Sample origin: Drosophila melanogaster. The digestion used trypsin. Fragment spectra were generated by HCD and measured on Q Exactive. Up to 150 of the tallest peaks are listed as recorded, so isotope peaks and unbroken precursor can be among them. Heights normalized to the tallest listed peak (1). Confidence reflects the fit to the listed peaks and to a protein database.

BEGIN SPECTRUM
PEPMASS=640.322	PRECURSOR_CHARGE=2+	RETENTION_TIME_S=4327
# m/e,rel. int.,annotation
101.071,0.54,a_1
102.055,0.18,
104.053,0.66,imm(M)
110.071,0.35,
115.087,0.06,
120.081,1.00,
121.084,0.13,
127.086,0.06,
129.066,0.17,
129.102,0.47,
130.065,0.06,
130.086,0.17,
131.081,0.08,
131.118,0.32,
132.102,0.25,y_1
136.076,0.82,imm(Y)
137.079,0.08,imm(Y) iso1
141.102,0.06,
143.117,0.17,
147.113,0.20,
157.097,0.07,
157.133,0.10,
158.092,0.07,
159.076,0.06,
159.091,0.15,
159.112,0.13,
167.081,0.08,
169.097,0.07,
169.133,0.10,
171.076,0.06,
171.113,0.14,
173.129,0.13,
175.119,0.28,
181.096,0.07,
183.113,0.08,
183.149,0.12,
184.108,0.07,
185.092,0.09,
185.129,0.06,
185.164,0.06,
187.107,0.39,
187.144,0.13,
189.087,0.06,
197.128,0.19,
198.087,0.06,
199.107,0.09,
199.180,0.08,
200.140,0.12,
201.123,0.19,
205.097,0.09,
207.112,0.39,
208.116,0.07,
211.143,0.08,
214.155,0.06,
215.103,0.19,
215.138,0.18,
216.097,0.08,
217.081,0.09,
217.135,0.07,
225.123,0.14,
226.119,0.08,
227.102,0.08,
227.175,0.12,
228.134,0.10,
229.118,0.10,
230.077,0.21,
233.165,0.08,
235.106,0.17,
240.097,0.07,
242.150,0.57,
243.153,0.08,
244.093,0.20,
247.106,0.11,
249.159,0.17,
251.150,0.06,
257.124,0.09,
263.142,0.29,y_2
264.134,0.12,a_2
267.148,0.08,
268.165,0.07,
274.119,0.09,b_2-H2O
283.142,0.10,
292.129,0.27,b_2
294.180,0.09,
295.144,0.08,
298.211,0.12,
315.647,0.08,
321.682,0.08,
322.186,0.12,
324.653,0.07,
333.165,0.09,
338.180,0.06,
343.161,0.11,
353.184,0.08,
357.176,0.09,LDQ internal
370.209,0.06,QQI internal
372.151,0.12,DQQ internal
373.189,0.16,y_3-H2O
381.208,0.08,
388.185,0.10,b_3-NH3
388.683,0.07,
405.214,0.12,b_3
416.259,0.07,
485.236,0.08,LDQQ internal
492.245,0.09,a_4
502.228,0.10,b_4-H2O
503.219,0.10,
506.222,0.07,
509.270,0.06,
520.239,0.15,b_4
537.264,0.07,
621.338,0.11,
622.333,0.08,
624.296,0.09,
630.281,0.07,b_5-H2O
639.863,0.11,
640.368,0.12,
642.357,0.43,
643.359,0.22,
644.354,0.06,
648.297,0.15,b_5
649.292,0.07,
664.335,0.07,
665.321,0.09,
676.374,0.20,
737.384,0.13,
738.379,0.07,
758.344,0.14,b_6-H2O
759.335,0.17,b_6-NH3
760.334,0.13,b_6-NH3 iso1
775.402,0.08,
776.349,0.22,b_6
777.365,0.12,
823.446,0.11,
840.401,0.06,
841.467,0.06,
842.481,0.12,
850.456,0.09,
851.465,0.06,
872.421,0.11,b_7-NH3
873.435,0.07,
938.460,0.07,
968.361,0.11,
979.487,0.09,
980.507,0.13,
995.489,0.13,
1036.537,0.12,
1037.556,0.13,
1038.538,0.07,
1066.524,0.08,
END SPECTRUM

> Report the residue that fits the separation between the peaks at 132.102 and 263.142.
Between the peaks lies a gap of 131.040, matching methionine (M), for which the residue mass is 131.040.

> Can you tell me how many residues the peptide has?
10 residues in total.

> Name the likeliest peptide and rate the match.
QYLDQQIQML
Estimated probability: 99%

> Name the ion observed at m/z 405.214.
Assignment for m/z 405.214: b_3, i.e. the first 3 residues (QYL), charge 1+.

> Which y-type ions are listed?
y1 and y2.

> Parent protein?
Kinesin heavy chain 73, isoform E (Khc-73, A0A0B4KFR5), residues 1079 to 1088; it is shared, with other genes numbering 1.

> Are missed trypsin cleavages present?
None.